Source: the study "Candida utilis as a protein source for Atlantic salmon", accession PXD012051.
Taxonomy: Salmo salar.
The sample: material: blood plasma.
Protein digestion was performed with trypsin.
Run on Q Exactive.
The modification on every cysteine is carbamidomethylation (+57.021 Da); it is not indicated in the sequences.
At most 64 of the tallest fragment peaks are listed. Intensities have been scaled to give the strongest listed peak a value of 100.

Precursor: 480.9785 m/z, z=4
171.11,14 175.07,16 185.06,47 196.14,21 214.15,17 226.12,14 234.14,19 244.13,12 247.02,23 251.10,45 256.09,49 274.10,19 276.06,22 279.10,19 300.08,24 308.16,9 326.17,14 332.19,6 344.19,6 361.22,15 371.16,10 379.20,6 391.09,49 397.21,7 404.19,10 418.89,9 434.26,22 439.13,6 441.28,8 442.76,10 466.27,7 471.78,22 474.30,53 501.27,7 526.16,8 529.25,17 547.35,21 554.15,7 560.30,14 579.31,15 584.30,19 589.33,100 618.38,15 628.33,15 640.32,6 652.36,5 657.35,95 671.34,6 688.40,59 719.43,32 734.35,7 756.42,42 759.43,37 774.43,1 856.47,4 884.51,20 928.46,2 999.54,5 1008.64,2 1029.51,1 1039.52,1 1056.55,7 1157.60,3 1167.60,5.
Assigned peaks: 404.19 is y3; 657.35 is y5; 756.42 is y6; 884.51 is y7; 442.76 is y7 2+; 999.54 is y8; 1056.55 is y9; 1157.60 is y10; 579.31 is y10 2+; 418.89 is y11 3+; 276.06 is b2; 391.09 is b3; 554.15 is b4; 640.32 is y5-NH3; 1039.52 is y9-NH3; 526.16 is a4; 256.09 is int(TGN[Deamidated]-H2O); 274.10 is int(TGN[Deamidated]); 371.16 is int(PTGN[Deamidated]); 439.13 is int(CDY)
Interpretation: DCDYLPTGN[Deamidated]KVPRPCK
Match confidence: 0.99
Modifications: deamidation on N9; Elemental formula: C81H129N23O27S2; Mass error: -1.1 ppm; Share of listed intensity explained: 32%; Backbone bonds with an ion: 11 of 15; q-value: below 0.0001; Protein's organism: Salmo salar; Observed mass: 1919.885 Da; Order not shown by the fragments: D1-C2, P12-R13, P14-K16